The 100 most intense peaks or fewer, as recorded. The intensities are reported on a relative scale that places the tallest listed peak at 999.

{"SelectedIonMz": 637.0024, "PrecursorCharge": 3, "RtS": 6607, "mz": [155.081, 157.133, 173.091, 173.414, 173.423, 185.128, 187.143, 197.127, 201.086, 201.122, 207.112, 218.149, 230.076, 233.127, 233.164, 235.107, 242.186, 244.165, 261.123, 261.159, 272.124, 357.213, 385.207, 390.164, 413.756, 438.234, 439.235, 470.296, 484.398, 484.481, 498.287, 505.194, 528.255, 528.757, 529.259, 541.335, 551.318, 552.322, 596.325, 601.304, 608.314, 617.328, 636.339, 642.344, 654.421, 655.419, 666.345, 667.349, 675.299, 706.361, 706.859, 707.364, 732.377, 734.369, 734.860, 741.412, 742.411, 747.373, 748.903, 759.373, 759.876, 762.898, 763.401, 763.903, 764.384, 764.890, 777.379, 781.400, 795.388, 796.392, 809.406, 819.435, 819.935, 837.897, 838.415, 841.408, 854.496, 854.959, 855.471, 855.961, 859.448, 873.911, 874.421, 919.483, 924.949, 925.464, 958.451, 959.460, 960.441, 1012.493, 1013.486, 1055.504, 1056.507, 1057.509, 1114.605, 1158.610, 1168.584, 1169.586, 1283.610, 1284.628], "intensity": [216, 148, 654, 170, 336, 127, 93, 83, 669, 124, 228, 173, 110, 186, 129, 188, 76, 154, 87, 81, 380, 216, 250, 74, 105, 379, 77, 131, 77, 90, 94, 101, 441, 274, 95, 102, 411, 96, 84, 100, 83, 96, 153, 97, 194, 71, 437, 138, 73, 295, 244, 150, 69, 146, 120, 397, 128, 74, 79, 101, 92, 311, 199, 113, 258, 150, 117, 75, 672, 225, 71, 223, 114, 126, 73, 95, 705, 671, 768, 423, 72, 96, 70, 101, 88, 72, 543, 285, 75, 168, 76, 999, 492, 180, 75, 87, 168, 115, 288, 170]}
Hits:
1. AEALLKDLPYEDLGYAK 0.99
Modified residues: none; Monoisotopic mass: 1907.9880 Da; Precursor mass error: -1.4 ppm; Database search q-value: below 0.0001; From protein: PurE domain-containing protein (CLOSTASPAR_05205, C0D7F8); Residues: 20-36; Protein's organism: [Clostridium] asparagiforme; Measured neutral mass: 1907.985 Da; Residues the ladder does not order: G14-Y15, A16-K17
Explained peaks: 157.133 int(AL-CO); 173.091 a2; 185.128 int(AL); 201.086 b2; 201.122 y2-NH3; 207.112 int(YA-CO); 218.149 y2; 233.127 int(PY-CO); 235.107 int(YA); 242.186 int(LK); 261.123 int(PY); 272.124 b3; 357.213 a4; 385.207 b4; 390.164 int(PYE); 438.234 y4; 439.235 y4 13C; 470.296 a5; 498.287 b5; 505.194 int(PYED); 528.255 y9 2+; 528.757 y9 2+ 13C; 529.259 y9 2+ 13C2; 551.318 y5; 552.322 y5 13C; 666.345 y6; 667.349 y6 13C; 675.299 int(PYEDLG); 706.361 y12 2+; 706.859 y12 2+ 13C; 707.364 y12 2+ 13C2; 741.412 b7; 742.411 b7 13C; 762.898 y13 2+; 763.401 y13 2+ 13C; 763.903 y13 2+ 13C2; 777.379 y7-H2O; 795.388 y7; 796.392 y7 13C; 819.435 y14 2+; 819.935 y14 2+ 13C; 854.496 b8; 854.959 y15 2+; 919.483 y16 2+; 958.451 y8; 959.460 y8 13C; 1055.504 y9; 1056.507 y9 13C; 1057.509 y9 13C2; 1114.605 b10; 1168.584 y10; 1169.586 y10 13C; 1283.610 y11

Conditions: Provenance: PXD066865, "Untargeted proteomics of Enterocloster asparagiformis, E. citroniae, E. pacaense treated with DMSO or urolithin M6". The sample: material: cell lysate; treatment: vehicle (DMSO); time: 4 h. enzyme=trypsin. Recorded on Orbitrap Fusion.